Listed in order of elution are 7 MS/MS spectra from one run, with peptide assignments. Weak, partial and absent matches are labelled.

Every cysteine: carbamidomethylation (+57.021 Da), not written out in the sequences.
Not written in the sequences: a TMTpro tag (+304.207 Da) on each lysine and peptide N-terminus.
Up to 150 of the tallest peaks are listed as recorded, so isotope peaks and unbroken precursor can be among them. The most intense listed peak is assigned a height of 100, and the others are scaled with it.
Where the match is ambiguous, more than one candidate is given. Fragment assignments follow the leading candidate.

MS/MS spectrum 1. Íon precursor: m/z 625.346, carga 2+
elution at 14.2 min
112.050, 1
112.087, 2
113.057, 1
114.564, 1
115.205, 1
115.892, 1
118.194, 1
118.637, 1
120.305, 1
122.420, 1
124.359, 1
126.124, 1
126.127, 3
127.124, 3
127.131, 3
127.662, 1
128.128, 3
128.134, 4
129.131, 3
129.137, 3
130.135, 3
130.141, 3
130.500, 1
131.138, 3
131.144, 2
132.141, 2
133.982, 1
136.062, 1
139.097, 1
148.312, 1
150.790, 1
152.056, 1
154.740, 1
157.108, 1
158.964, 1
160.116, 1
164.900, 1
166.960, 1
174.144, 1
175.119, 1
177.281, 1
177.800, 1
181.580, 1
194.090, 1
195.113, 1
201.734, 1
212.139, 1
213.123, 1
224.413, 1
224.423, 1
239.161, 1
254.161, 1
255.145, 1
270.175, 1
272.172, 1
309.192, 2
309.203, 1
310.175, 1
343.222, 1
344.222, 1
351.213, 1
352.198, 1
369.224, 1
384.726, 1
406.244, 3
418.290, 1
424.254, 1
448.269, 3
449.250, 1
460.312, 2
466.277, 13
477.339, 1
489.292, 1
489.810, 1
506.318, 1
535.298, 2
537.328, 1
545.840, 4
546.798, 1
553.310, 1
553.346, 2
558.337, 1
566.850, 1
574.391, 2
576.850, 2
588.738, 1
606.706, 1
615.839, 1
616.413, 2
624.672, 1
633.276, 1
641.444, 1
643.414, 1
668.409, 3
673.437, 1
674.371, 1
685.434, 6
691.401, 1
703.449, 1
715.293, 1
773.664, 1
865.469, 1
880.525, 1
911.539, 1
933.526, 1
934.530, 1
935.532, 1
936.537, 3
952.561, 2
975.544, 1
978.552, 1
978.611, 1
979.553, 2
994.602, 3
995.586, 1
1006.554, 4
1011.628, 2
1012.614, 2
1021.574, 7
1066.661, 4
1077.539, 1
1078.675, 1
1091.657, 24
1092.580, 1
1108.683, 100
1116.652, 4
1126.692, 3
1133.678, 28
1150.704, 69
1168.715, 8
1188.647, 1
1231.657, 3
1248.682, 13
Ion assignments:
m/z 112.09: imm R-NH3
m/z 126.12: reporter ion
m/z 126.13: reporter ion
m/z 127.12: reporter ion
m/z 127.13: reporter ion
m/z 128.13: reporter ion
m/z 128.13: reporter ion
m/z 129.13: reporter ion
m/z 129.14: reporter ion
m/z 130.14: reporter ion
m/z 130.14: reporter ion
m/z 131.14: reporter ion
m/z 131.14: reporter ion
m/z 132.14: reporter ion
m/z 157.11: y1-H2O
m/z 175.12: y1
m/z 254.16: y2-H2O
m/z 255.15: y2-NH3
m/z 272.17: y2
m/z 351.21: y3-H2O
m/z 352.20: y3-NH3
m/z 369.22: y3
m/z 448.27: y4-H2O
m/z 449.25: y4-NH3
m/z 466.28: y4
m/z 535.30: y5-H3PO4
m/z 633.28: y5
m/z 691.40: y6-H3PO4
Peptide matches:
1) RRS[Phospho]PPPR	90%
Mods: phosphorylation on S3
Backbone bonds with an ion: 5 of 6
From protein: Serine/arginine-rich splicing factor 3 (Srsf3, P84104)
Protein positions: 106-112

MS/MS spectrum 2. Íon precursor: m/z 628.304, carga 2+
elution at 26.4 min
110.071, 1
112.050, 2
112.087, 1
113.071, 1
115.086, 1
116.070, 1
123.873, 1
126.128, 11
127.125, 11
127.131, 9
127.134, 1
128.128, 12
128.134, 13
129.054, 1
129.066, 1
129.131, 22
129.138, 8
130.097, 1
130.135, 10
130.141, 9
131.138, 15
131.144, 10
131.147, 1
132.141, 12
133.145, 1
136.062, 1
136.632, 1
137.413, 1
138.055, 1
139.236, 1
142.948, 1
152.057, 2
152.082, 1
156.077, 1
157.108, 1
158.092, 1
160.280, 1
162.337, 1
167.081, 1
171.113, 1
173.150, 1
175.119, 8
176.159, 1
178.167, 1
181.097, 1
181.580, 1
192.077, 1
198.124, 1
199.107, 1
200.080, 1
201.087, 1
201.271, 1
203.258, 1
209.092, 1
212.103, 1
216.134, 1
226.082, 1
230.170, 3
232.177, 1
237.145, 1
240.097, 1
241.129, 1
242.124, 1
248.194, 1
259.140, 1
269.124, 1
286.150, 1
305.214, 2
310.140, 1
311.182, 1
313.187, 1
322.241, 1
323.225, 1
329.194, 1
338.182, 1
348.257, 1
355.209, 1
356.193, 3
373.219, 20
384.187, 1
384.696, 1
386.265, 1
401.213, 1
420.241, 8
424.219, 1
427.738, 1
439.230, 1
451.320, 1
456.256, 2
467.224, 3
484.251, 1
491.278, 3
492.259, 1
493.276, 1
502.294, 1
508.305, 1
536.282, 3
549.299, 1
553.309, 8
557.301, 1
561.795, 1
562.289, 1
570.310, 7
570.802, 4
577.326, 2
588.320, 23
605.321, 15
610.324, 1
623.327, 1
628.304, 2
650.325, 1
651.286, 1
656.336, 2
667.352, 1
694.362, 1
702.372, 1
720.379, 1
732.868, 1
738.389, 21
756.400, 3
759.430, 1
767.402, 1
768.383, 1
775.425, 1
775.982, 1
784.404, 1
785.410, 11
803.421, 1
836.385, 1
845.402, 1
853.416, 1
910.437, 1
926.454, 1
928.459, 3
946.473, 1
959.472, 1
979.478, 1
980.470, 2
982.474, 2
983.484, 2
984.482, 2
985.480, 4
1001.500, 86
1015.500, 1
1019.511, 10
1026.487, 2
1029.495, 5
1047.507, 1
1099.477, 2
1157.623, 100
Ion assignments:
m/z 112.09: imm R-NH3
m/z 126.13: reporter ion
m/z 127.13: reporter ion
m/z 127.13: reporter ion
m/z 127.13: reporter ion
m/z 128.13: reporter ion
m/z 128.13: reporter ion
m/z 129.13: reporter ion
m/z 129.14: reporter ion
m/z 130.14: reporter ion
m/z 130.14: reporter ion
m/z 131.14: reporter ion
m/z 131.14: reporter ion
m/z 131.15: reporter ion
m/z 132.14: reporter ion
m/z 133.15: reporter ion
m/z 157.11: y1-H2O
m/z 158.09: y1-NH3
m/z 175.12: y1
m/z 259.14: y2-NH3
m/z 305.21: cleaved tag
m/z 355.21: y3-H2O
m/z 356.19: y3-NH3
m/z 373.22: y3
m/z 420.24: b1
m/z 456.26: y4-H3PO4
m/z 491.28: b2
m/z 553.31: y5-H3PO4
m/z 577.33: a3
m/z 605.32: b3
m/z 628.30: p++
m/z 651.29: y5
m/z 667.35: y6-H3PO4
m/z 702.37: b4
m/z 738.39: y7-H3PO4
m/z 785.41: b5-H3PO4
Peptide matches:
1) DANPT[Phospho]PTR	99%
Mods: phosphorylation on T5
Backbone bonds with an ion: 6 of 7
From protein: Oxysterol-binding protein-related protein 8 (Osbpl8, B9EJ86)
Protein positions: 50-57

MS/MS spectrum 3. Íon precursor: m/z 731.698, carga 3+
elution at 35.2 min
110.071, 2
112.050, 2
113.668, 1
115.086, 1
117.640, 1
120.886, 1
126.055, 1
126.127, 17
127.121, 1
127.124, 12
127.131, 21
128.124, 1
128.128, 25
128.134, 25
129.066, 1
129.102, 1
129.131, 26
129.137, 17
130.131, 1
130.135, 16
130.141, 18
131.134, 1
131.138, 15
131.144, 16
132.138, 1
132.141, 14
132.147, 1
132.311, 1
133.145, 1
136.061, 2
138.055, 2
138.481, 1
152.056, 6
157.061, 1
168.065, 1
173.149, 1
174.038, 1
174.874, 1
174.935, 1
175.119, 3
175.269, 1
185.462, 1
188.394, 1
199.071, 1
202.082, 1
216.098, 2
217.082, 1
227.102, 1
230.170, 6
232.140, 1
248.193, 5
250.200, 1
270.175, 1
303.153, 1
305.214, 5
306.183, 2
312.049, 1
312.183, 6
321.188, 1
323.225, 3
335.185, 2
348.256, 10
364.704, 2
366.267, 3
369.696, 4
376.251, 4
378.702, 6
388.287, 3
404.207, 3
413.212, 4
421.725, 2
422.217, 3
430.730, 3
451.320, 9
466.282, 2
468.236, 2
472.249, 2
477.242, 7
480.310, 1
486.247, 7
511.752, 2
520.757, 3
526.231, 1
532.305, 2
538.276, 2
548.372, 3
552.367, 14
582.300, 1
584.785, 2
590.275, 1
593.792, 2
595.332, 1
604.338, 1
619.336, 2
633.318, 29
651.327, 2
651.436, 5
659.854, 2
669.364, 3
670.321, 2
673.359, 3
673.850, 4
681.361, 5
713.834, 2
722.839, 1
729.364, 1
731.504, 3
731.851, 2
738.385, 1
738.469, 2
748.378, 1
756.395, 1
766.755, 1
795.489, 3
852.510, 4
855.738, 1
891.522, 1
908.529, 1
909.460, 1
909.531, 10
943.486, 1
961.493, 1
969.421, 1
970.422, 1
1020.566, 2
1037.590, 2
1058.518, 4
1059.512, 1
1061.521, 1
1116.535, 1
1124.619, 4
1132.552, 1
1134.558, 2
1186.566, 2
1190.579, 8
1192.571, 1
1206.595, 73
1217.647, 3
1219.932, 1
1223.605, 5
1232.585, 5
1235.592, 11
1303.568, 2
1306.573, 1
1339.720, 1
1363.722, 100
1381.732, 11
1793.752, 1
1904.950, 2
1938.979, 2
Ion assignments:
m/z 110.07: imm H
m/z 126.13: reporter ion
m/z 127.12: reporter ion
m/z 127.12: reporter ion
m/z 127.13: reporter ion
m/z 128.12: reporter ion
m/z 128.13: reporter ion
m/z 128.13: reporter ion
m/z 129.13: reporter ion
m/z 129.14: reporter ion
m/z 130.13: reporter ion
m/z 130.14: reporter ion
m/z 130.14: reporter ion
m/z 131.13: reporter ion
m/z 131.14: reporter ion
m/z 131.14: reporter ion
m/z 132.14: reporter ion
m/z 132.14: reporter ion
m/z 132.15: reporter ion
m/z 133.15: reporter ion
m/z 202.08: internal GGS
m/z 305.21: cleaved tag
m/z 335.19: b4-H3PO4++
m/z 348.26: a1
m/z 376.25: b1
m/z 378.70: b5-H3PO4++
m/z 422.22: b6-H3PO4++
m/z 451.32: y1
m/z 486.25: b7-H3PO4++
m/z 526.23: b7-H2O++
m/z 532.31: b3-H3PO4
m/z 552.37: y2
m/z 593.79: b9-H3PO4++
m/z 651.44: y3
m/z 669.36: b4-H3PO4
m/z 722.84: b13-H3PO4++
m/z 738.47: y4
m/z 756.40: b5-H3PO4
m/z 795.49: y5
m/z 852.51: y6
m/z 891.52: y7-H2O
m/z 909.53: y7
m/z 1020.57: y8-NH3
m/z 1037.59: y8
m/z 1058.52: b8-H3PO4
m/z 1059.51: b8-H3PO4 13C
m/z 1124.62: y9
m/z 1186.57: b9-H3PO4
m/z 1339.72: y11
Peptide matches:
1) ASS[Phospho]HSSQSQGGGSVTK	60%
2) AS[Phospho]SHSSQSQGGGSVTK	35%
From protein: Prelamin-A/C (Lmna, P48678)
Protein positions: 402-417

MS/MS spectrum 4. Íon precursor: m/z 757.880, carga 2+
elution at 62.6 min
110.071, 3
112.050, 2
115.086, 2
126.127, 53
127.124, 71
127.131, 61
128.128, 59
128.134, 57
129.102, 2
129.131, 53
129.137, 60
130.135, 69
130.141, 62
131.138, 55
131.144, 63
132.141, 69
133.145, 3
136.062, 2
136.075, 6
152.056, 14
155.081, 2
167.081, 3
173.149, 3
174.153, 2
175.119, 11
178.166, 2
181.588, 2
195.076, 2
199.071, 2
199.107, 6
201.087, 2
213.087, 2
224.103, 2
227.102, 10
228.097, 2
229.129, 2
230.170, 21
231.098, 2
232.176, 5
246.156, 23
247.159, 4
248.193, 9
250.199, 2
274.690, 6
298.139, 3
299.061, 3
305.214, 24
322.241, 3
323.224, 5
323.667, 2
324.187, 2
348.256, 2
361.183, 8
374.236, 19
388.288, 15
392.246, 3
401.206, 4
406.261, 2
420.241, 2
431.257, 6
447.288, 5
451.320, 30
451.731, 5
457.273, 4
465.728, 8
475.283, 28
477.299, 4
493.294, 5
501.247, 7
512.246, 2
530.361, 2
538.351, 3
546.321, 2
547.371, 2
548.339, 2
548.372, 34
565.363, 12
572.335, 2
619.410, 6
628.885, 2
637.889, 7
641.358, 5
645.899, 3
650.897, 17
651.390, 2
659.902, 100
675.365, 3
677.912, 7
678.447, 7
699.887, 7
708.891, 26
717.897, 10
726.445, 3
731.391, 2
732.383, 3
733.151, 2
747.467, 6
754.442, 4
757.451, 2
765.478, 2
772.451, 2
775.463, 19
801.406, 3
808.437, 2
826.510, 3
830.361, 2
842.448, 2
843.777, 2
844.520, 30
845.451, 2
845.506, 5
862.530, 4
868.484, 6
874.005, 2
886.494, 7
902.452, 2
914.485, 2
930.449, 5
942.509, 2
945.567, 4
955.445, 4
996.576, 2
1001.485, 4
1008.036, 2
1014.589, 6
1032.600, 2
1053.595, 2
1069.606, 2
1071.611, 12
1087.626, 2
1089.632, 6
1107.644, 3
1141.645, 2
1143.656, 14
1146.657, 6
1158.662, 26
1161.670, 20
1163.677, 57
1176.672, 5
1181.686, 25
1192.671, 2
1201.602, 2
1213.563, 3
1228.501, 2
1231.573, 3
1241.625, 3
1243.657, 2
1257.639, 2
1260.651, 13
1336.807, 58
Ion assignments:
m/z 126.13: reporter ion
m/z 127.12: reporter ion
m/z 127.13: reporter ion
m/z 128.13: reporter ion
m/z 128.13: reporter ion
m/z 129.13: reporter ion
m/z 129.14: reporter ion
m/z 130.14: reporter ion
m/z 130.14: reporter ion
m/z 131.14: reporter ion
m/z 131.14: reporter ion
m/z 132.14: reporter ion
m/z 133.15: reporter ion
m/z 305.21: cleaved tag
m/z 374.24: y4-H3PO4++
m/z 451.32: y1
m/z 475.28: b2-H3PO4
m/z 548.34: y2-NH3
m/z 565.36: y2
m/z 572.34: b3-H3PO4
m/z 678.45: y3
m/z 708.89: p-H3PO4++
m/z 747.47: y4-H3PO4
m/z 844.52: y5-H3PO4
m/z 845.45: y4
m/z 942.51: y5
m/z 945.57: y6-H3PO4
Peptide matches:
1) S[Phospho]TPS[Phospho]LNK	90%
2) ST[Phospho]PS[Phospho]LNK	5%
Mods: phosphorylation on S1 and phosphorylation on S4
Backbone bonds with an ion: 5 of 6
From protein: Protein furry homolog (Fry, E9Q8I9)
Protein positions: 2515-2521

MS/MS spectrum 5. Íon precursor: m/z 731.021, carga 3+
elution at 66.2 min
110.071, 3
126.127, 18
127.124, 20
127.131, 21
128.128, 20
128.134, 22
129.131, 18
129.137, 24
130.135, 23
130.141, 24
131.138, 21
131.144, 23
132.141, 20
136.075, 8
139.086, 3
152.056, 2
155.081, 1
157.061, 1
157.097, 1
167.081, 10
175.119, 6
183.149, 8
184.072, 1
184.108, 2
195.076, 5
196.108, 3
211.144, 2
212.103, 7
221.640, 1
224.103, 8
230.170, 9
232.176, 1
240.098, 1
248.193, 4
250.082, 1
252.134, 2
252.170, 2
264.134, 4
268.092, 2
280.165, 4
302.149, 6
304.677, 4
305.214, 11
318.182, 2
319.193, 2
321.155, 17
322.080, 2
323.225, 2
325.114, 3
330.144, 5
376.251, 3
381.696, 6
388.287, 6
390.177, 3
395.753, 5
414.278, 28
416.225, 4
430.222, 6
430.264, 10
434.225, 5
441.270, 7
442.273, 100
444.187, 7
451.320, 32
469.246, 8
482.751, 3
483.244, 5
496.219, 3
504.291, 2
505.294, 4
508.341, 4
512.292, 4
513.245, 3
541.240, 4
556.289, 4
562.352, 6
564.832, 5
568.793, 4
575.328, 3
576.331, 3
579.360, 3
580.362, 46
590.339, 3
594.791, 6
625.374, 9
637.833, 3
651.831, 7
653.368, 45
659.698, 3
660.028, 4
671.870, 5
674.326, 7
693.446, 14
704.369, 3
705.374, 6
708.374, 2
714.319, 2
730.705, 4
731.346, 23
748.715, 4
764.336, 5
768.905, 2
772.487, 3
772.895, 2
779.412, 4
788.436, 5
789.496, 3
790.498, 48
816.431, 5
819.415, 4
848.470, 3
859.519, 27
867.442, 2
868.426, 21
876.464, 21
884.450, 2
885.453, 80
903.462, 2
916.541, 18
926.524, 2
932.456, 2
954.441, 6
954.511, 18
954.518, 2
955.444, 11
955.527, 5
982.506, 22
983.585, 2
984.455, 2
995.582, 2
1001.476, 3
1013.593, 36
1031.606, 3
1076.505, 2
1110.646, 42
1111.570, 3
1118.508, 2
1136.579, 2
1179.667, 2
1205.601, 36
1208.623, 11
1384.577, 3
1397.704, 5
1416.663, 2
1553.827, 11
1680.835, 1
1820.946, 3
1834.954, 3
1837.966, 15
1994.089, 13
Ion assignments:
m/z 110.07: imm H
m/z 126.13: reporter ion
m/z 127.12: reporter ion
m/z 127.13: reporter ion
m/z 128.13: reporter ion
m/z 128.13: reporter ion
m/z 129.13: reporter ion
m/z 129.14: reporter ion
m/z 130.14: reporter ion
m/z 130.14: reporter ion
m/z 131.14: reporter ion
m/z 131.14: reporter ion
m/z 132.14: reporter ion
m/z 136.08: imm Y
m/z 155.08: internal PG
m/z 183.15: internal PI-CO
m/z 184.11: internal PN-CO
m/z 211.14: internal PI
m/z 212.10: internal PN
m/z 221.64: b1++
m/z 252.13: internal PPG
m/z 305.21: cleaved tag
m/z 318.18: b3-H2O++
m/z 322.08: internal PGS[Phospho]
m/z 395.75: y4++
m/z 414.28: a1
m/z 430.26: y5-H3PO4++
m/z 442.27: b1
m/z 451.32: y1
m/z 556.29: y7++
m/z 562.35: y2-H2O
m/z 568.79: b8-H3PO4++
m/z 580.36: y2
m/z 625.37: a3
m/z 653.37: b3
m/z 693.45: y3
m/z 772.49: y4-H2O
m/z 788.44: a4
m/z 790.50: y4
m/z 816.43: b4
m/z 859.52: y5-H3PO4
m/z 885.45: b5-H3PO4
m/z 916.54: y6-H3PO4
m/z 982.51: b6-H3PO4
m/z 1013.59: y7-H3PO4
m/z 1110.65: y8-H3PO4
m/z 1111.57: y7
m/z 1136.58: b8-H3PO4
m/z 1208.62: y8
Peptide matches:
1) HPNYS[Phospho]PPGS[Phospho]PIEK	99%
Mods: phosphorylation on S5 and phosphorylation on S9
Backbone bonds with an ion: 9 of 12
From protein: Zinc finger transcription factor Trps1 (Trps1, Q925H1)
Protein positions: 1077-1089

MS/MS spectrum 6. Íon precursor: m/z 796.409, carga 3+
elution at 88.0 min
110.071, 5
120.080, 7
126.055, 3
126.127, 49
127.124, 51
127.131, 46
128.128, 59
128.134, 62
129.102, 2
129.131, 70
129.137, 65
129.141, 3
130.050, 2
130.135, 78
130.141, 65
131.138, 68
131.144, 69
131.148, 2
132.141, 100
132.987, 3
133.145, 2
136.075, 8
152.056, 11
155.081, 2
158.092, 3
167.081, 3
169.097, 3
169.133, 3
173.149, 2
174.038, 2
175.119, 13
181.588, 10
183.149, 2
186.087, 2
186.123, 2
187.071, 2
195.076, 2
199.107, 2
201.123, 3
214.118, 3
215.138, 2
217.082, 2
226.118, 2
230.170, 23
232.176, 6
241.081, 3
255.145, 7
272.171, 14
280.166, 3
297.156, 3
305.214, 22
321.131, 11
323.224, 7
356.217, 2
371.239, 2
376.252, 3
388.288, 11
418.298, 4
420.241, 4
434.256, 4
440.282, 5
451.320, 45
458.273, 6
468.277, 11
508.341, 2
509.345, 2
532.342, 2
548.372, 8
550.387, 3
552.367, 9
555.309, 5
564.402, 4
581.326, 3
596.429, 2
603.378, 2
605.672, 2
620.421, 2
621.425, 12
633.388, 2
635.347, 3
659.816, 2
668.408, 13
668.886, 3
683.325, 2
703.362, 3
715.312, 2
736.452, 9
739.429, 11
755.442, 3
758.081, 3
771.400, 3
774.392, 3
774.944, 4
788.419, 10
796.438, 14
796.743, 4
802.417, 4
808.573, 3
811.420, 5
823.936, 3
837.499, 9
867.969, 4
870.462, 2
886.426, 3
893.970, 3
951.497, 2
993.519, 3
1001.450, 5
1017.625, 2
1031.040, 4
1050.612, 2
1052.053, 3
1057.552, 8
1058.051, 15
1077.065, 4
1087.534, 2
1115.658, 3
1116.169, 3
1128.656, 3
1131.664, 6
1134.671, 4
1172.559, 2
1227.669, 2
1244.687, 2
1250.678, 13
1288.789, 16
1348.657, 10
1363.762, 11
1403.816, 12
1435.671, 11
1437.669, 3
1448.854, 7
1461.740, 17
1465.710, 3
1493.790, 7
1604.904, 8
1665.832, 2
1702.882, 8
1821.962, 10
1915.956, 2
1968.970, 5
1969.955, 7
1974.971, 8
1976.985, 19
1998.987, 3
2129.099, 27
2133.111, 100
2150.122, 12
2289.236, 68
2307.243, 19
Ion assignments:
m/z 120.08: imm F
m/z 126.13: reporter ion
m/z 127.12: reporter ion
m/z 127.13: reporter ion
m/z 128.13: reporter ion
m/z 128.13: reporter ion
m/z 129.13: reporter ion
m/z 129.14: reporter ion
m/z 129.14: reporter ion
m/z 130.14: reporter ion
m/z 130.14: reporter ion
m/z 131.14: reporter ion
m/z 131.14: reporter ion
m/z 131.15: reporter ion
m/z 132.14: reporter ion
m/z 133.15: reporter ion
m/z 136.08: imm Y
m/z 158.09: y1-NH3
m/z 175.12: y1
m/z 186.12: y3++
m/z 255.15: y2-NH3
m/z 272.17: y2
m/z 305.21: cleaved tag
m/z 371.24: y3
m/z 440.28: a1
m/z 458.27: y4
m/z 468.28: b1
m/z 555.31: b2
m/z 668.41: y6
m/z 755.44: y7
m/z 771.40: b4-H3PO4
m/z 811.42: b9-H3PO4++
m/z 867.97: y13-H3PO4++
m/z 886.43: b5-H3PO4
m/z 1001.45: b6-H3PO4
m/z 1288.79: y9
m/z 1403.82: y10
m/z 1821.96: y14-H3PO4
Peptide matches:
1) YSFS[Phospho]DDTKSPLSVPR	99%
Mods: phosphorylation on S4
Backbone bonds with an ion: 10 of 14
From protein: Sorbin and SH3 domain-containing protein 1 (Sorbs1, Q62417)
Protein positions: 253-267

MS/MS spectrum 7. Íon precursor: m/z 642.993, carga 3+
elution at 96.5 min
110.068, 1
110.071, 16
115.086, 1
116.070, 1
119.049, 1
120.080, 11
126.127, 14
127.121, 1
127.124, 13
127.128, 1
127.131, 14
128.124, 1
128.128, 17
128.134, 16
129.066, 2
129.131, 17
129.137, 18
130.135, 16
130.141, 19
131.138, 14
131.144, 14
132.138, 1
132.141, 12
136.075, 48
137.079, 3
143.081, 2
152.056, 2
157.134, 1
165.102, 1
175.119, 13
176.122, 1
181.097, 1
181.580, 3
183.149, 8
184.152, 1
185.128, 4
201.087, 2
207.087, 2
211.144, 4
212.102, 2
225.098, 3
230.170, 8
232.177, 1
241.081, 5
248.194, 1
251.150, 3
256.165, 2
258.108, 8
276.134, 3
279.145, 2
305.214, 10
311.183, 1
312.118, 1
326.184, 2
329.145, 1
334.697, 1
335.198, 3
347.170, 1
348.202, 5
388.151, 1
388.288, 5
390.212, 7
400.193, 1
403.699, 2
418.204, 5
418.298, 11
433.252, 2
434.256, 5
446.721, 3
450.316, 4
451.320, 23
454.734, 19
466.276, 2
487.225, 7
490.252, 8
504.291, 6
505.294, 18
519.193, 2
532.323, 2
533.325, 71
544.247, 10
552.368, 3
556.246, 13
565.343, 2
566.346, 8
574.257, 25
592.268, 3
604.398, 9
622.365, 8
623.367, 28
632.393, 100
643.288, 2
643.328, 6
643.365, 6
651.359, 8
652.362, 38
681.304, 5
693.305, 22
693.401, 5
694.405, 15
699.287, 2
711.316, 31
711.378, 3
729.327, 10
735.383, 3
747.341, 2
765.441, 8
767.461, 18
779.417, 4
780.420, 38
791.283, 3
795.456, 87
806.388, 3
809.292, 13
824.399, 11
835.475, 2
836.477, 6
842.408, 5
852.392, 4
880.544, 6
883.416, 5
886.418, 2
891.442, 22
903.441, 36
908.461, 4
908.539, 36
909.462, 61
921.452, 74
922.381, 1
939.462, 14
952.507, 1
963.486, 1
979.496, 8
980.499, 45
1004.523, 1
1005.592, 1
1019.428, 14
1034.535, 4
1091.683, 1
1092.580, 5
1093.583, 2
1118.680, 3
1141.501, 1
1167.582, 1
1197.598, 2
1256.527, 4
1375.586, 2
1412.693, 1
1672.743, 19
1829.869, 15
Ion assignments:
m/z 110.07: imm H
m/z 126.13: reporter ion
m/z 127.12: reporter ion
m/z 127.12: reporter ion
m/z 127.13: reporter ion
m/z 127.13: reporter ion
m/z 128.12: reporter ion
m/z 128.13: reporter ion
m/z 128.13: reporter ion
m/z 129.13: reporter ion
m/z 129.14: reporter ion
m/z 130.14: reporter ion
m/z 130.14: reporter ion
m/z 131.14: reporter ion
m/z 131.14: reporter ion
m/z 132.14: reporter ion
m/z 132.14: reporter ion
m/z 136.08: imm Y
m/z 137.08: imm Y 13C
m/z 175.12: y1
m/z 176.12: y1 13C
m/z 183.15: internal LP-CO
m/z 184.15: internal LP-CO 13C
m/z 207.09: internal HS-H2O
m/z 211.14: internal LP
m/z 225.10: internal HS
m/z 251.15: internal LH
m/z 305.21: cleaved tag
m/z 348.20: internal PLH
m/z 400.19: y3-H2O
m/z 418.20: y3
m/z 418.30: b1
m/z 487.23: y4-H3PO4
m/z 533.33: b2
m/z 574.26: y5-H3PO4
m/z 604.40: a3
m/z 632.39: b3
m/z 711.32: y6-H3PO4
m/z 767.46: a4
m/z 791.28: y6-H2O
m/z 795.46: b4
m/z 809.29: y6
m/z 824.40: y7-H3PO4
m/z 880.54: a5
m/z 908.54: b5
m/z 921.45: y8-H3PO4
m/z 922.38: y7
m/z 1005.59: b6
m/z 1019.43: y8
m/z 1034.54: y9-H3PO4
m/z 1118.68: b7
m/z 1197.60: y10-H3PO4
Peptide matches:
1) IDVYLPLHSS[Phospho]QDR	95%
2) IDVYLPLHS[Phospho]SQDR	5%
Mods: phosphorylation on S10
Backbone bonds with an ion: 9 of 12
From protein: Target of rapamycin complex 2 subunit MAPKAP1 (Mapkap1, Q8BKH7)
Protein positions: 177-189
Probable co-eluting peptide: EAFQEALAAAGDK (3+), giving y1 451.32, b2 505.29, y2 566.35, y3 623.37, b3 652.36, y4 694.41, y5 765.44, b4 780.42, y6 836.48, b5 909.46, b6 980.50, b7 1093.58

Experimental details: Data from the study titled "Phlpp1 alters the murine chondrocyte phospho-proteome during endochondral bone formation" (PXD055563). The sample was obtained from Mus musculus. Protein cleavage by trypsin. Measurements were performed with Orbitrap Fusion Lumos as the instrument.